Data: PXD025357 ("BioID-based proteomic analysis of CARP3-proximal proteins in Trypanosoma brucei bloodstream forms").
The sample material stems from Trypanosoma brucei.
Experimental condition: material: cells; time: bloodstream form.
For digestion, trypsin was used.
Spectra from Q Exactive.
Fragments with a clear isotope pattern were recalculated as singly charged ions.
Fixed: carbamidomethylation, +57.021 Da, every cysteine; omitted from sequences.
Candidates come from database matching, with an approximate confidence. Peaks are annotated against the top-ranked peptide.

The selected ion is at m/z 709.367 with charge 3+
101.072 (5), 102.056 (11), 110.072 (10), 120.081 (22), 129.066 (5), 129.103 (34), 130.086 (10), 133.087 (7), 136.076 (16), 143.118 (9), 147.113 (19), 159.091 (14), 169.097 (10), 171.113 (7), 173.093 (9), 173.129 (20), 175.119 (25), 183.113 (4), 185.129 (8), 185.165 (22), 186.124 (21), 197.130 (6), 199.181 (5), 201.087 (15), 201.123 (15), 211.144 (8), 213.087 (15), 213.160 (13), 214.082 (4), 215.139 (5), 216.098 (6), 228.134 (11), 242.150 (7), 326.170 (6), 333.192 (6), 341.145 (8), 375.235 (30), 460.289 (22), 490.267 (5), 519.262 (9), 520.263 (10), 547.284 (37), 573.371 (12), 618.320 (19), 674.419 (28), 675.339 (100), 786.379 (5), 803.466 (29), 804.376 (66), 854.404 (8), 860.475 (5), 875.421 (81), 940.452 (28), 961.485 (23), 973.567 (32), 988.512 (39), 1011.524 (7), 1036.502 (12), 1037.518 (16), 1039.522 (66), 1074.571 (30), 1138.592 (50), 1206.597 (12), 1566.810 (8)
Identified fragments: [(175.119, "y1"), (375.235, "y3"), (490.267, "y4"), (547.284, "y5"), (618.320, "y6"), (675.339, "y7"), (804.376, "y8"), (875.421, "y9"), (988.512, "y10"), (186.124, "b2"), (940.452, "b9"), (1039.522, "b10"), (520.263, "b10²⁺"), (1138.592, "b11"), (786.379, "y8-H2O"), (169.097, "b2-NH3"), (133.087, "b3-H2O²⁺"), (1011.524, "a10"), (101.072, "int GA-CO"), (129.066, "int GA"), (143.118, "int AV-CO"), (171.113, "int AV"), (173.093, "int AE-CO"), (173.129, "int IS-CO"), (183.113, "int IS-H2O"), (185.129, "int IA"), (185.165, "int VI-CO"), (201.087, "int AE"), (201.123, "int IS"), (213.087, "int PD"), (213.160, "int VI"), (102.056, "imm(E)"), (159.091, "imm(W)")]
Best hit: GKPDWTSPAVVIAEGAGDISR (confidence 99%)
Modifications: none | Explained intensity: 64% | Protein's organism: Trypanosoma brucei | Neutral mass: 2125.079 Da | Order not fixed by the main ion series: G1-K2, P3-A9, I19-S20